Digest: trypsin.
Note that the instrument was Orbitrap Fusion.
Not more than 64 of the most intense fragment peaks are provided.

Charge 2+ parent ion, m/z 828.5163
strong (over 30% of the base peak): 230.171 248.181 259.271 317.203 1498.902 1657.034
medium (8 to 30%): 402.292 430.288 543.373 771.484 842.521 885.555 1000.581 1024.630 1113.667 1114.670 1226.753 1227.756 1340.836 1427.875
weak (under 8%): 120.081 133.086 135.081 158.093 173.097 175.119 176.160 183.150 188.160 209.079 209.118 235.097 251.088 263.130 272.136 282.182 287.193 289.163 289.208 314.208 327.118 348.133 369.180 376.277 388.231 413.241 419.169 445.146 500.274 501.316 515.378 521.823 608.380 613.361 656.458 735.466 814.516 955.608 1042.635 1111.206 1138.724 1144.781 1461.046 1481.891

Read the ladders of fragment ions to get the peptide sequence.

Precursor m/z 828.5163 at 2+ works out to 1655.018 Da neutral mass.

y series, C-terminal residue first, counted from water plus a proton (19.018):
y1 175.119: +156.101 = R
y ion 289.163: +114.044 = a mass that would fit N, or G + G
y ion 388.231: +99.068 = V
y ion 501.316: +113.085 = L/I
y ion 814.516: +313.200 = an unassigned stretch
y ion 885.555: +71.039 = A
y ion 1000.581: +115.026 = D
y ion 1113.667: +113.086 = L/I
y ion 1226.753: +113.086 = L/I
The whole peptide (MH+) lies 429.27 above the last y ion, matching a gap that may be L/I + S, or T + V, after taking off the terminal +229.16 (this step gives no order)

For the b series, read from the N-terminus and start from a proton (1.007):
b1 317.203: +316.196 = S with the terminal +229.16
b2 430.288: +113.085 = L/I
b3 543.373: +113.085 = L/I
b4 656.458: +113.085 = L/I
b5 771.484: +115.026 = D
b6 842.521: +71.037 = A
b7 955.608: +113.087 = L/I
b8 1042.635: +87.027 = S

b 1042.635 plus y 501.316 differs from the neutral mass plus two protons by 113.08 = L/I

Putting the steps together: [+229.1629]-SLLLDALSLLV{114.044}R. This is not a full sequence. L = Leu or Ile.

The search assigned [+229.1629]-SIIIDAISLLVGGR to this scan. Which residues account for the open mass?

GG accounts for the 114.044 gap (calc. 114.043).
Peptide mass: 1655.018 Da (calculated).

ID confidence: 0.99
Fragment annotation:
158.093  y1-17
175.119  y1
230.171  cleaved tag
272.136  y3-17
289.163  y3
289.208  a1
314.208  internal-ISL
317.203  b1
388.231  y4
402.292  a2
413.241  internal-IIDA
430.288  b2
501.316  y5
515.378  a3
543.373  b3
656.458  b4
771.484  b5
814.516  y8
842.521  b6
885.555  y9
955.608  b7
1000.581  y10
1024.630  b8-18
1042.635  b8
1113.667  y11
1114.670  y11 M+1
1226.753  y12
1227.756  y12 M+1